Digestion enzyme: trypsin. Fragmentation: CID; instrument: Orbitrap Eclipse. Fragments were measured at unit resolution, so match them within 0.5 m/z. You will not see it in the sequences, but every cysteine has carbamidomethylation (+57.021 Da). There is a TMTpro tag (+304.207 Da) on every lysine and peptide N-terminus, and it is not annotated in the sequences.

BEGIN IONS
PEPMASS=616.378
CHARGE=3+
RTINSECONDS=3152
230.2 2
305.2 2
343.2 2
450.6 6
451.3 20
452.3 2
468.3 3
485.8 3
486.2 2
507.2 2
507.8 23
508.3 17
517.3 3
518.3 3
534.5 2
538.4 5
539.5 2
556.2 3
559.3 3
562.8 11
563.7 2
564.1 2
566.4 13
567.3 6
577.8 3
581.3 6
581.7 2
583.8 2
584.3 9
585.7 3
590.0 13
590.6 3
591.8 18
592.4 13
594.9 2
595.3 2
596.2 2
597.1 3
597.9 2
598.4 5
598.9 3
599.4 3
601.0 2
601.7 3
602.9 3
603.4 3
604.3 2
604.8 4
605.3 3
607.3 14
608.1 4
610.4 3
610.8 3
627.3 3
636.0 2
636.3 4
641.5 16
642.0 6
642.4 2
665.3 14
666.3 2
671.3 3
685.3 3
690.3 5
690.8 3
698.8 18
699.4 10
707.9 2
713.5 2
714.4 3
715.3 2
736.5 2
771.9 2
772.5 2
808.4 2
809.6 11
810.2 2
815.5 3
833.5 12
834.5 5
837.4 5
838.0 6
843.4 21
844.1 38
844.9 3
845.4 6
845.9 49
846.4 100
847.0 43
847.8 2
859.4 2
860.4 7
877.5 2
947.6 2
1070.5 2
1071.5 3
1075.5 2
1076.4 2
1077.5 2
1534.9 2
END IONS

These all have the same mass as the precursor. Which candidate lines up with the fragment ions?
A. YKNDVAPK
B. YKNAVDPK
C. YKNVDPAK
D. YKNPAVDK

Chosen: D (YKNPAVDK). Matches (b and y ions) = 8 for A, 8 for B, 8 for C and 14 for D.

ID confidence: 0.99
Matched peaks: y1 = 451.3, y1 isotope = 452.3, b1 = 468.3, b3²⁺ = 507.8, y2 = 566.4, y2 isotope = 567.3, b5²⁺ = 591.8, b6²⁺ = 641.5, y3 = 665.3, y3 isotope = 666.3, b7²⁺ = 698.8, y4 = 736.5, y5 = 833.5, y5 isotope = 834.5, y6 = 947.6